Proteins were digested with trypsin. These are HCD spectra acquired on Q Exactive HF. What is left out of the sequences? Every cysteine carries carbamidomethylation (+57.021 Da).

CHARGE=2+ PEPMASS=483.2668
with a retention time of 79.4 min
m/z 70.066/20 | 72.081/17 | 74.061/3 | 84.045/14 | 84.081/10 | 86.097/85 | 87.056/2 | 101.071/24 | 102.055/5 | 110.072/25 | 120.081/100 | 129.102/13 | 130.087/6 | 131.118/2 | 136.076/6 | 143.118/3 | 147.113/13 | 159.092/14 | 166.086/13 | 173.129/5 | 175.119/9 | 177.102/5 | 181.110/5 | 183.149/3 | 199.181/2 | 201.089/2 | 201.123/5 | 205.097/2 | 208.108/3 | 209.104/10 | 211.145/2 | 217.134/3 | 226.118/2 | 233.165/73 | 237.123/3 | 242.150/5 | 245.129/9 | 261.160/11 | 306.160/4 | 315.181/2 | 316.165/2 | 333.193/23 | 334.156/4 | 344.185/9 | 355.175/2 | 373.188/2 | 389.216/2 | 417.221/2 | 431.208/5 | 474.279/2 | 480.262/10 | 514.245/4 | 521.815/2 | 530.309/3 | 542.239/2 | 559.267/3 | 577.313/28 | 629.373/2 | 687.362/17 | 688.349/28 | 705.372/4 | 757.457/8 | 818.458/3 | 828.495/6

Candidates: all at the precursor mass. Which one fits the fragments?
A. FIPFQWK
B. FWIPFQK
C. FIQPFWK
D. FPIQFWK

C = FIQPFWK.

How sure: confident
Peak identities: immonium F = 120.081, immonium L/I = 86.097, a2 = 233.165, y5-17 = 688.349, y4 = 577.313, immonium Q = 101.071, y2 = 333.193, immonium P = 70.066, immonium W = 159.092, immonium Q-17 = 84.045, y1-18 = 129.102, y1 = 147.113, b2 = 261.160, immonium K-17 = 84.081, y3 = 480.262, internal-PF = 245.129, y1-17 = 130.087, internal-IQ = 242.150, internal-PFW = 431.208, y5 = 705.372, internal-FW-28 = 306.160, internal-FW = 334.156, internal-QPFW = 559.267, y6 = 818.458, internal-PF-28 = 217.134, y2-17 = 316.165, internal-QPF = 373.188, b3 = 389.216, y2-18 = 315.181, internal-QP = 226.118